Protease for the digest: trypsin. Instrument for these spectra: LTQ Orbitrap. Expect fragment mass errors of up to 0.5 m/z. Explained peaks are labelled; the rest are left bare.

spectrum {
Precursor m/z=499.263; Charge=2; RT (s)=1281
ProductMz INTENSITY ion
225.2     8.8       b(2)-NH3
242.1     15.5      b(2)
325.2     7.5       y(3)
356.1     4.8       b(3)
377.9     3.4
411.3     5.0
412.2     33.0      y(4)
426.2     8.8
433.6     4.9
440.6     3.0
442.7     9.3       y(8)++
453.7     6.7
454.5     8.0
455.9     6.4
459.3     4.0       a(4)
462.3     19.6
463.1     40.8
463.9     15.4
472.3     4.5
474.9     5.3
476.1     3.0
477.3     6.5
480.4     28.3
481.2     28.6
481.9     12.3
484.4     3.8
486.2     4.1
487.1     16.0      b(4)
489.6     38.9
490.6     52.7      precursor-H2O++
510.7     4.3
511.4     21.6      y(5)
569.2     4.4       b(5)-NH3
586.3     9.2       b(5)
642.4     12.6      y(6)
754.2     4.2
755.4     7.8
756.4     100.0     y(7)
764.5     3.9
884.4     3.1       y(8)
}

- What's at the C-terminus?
  The residue is arginine (R).

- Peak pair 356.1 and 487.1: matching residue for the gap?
  gap=131.0; residue=methionine (M); residue mass=131.0

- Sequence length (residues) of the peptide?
  Length: 9 residues.

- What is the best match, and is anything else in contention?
  IQNMVSSGR[Label:13C(6)], almost certain, 99%